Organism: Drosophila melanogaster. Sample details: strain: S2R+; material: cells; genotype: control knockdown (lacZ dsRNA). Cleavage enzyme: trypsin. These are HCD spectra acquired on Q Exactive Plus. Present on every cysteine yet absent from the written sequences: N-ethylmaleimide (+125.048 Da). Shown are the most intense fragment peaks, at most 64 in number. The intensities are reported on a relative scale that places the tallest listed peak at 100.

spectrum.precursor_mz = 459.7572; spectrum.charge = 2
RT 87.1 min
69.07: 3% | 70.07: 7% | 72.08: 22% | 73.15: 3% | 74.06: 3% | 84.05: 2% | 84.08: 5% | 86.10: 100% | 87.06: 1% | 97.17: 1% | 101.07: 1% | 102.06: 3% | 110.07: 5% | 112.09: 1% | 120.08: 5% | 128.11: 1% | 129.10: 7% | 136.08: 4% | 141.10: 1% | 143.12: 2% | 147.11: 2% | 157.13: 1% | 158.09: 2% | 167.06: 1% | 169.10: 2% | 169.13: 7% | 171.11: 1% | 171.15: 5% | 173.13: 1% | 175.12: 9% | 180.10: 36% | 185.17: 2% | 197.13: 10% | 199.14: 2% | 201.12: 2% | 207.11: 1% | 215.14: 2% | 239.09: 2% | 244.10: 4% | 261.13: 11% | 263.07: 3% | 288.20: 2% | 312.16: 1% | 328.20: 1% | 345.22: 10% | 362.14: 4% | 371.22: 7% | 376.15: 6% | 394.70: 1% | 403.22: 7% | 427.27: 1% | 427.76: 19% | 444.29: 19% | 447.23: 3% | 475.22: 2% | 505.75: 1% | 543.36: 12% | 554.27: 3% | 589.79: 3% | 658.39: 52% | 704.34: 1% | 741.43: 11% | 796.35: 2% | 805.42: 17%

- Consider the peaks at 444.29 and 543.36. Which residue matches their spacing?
  Subtraction gives 99.07, which matches the residue mass of valine (V) (99.07).

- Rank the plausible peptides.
  IM[+15.9949]DVVGIR (prob. 99%)

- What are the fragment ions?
  m/z 72.08: Imm-V
m/z 86.10: Imm-L/I
m/z 112.09: Imm-R-NH3
m/z 143.12: internal-GI-CO
m/z 158.09: y1-NH3
m/z 171.11: internal-GI
m/z 171.15: internal-VV-CO
m/z 175.12: y1
m/z 197.13: b2-CH4SO
m/z 199.14: internal-VV
m/z 261.13: b2
m/z 263.07: internal-M[+15.9949]D
m/z 288.20: y2
m/z 312.16: b3-CH4SO
m/z 328.20: y3-NH3
m/z 345.22: y3
m/z 362.14: internal-M[+15.9949]DV
m/z 371.22: y7-CH4SO^2
m/z 376.15: b3
m/z 394.70: y7-NH3^2
m/z 403.22: y7^2
m/z 427.27: y4-NH3
m/z 427.76: precursor-CH4SO^2
m/z 444.29: y4
m/z 447.23: a4
m/z 475.22: b4
m/z 543.36: y5
m/z 658.39: y6
m/z 741.43: y7-CH4SO
m/z 805.42: y7

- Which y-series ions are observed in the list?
  y1, y2, y3, y4, y5, y6 and y7.

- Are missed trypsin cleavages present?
  It has none.

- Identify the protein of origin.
  Protein purity of essence (poe, Q9VLT5), residues 2341 to 2348.